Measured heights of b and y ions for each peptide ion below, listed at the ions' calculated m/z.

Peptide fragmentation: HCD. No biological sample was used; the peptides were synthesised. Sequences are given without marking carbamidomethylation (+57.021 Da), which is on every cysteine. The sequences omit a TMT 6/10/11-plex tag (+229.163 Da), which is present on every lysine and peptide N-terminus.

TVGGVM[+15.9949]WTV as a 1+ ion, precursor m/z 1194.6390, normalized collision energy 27
-----
[331.22]=21 "b1"
[405.21]=2 "y3"
[430.29]=68 "b2"
[487.31]=24 "b3"
[544.33]=26 "b4"
[552.25]=4 "y4"
[643.40]=100 "b5"
[765.36]=5 "y7"
[790.43]=62 "b6"
[864.43]=8 "y8"
[976.51]=51 "b7"
[1077.56]=47 "b8"
-----

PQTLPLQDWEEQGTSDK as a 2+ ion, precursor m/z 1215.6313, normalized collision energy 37
-----
[376.28]=93 "y1"
[455.28]=40 "b2"
[491.30]=10 "y2"
[556.33]=100 "b3"
[578.33]=19 "y3"
[669.41]=86 "b4"
[679.38]=10 "y4"
[736.40]=29 "y5"
[766.47]=8 "b5"
[864.46]=16 "y6"
[879.55]=10 "b6"
[993.51]=18 "y7"
[1007.61]=7 "b7"
[1122.64]=18 "b8"
[1308.63]=15 "y9"
[1423.65]=6 "y10"
[1761.85]=8 "y13"
-----

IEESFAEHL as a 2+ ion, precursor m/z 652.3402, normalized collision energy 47
-----
[132.10]=2 "y1"
[269.16]=50 "y2"
[343.25]=42 "b1"
[398.20]=2 "y3"
[472.30]=53 "b2"
[601.34]=69 "b3"
[688.37]=100 "b4"
[835.44]=41 "b5"
[906.48]=17 "b6"
[1035.52]=4 "b7"
-----

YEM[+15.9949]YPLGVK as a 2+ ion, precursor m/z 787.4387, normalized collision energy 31
-----
[376.28]=45 "y1"
[393.23]=29 "b1"
[475.34]=9 "y2"
[522.28]=38 "b2"
[532.37]=27 "y3"
[645.45]=7 "y4"
[669.31]=21 "b3"
[742.50]=100 "y5"
[832.37]=34 "b4"
[905.57]=20 "y6"
[1042.51]=12 "b6"
[1052.60]=11 "y7"
[1099.53]=3 "b7"
[1181.64]=12 "y8"
[1198.60]=12 "b8"
-----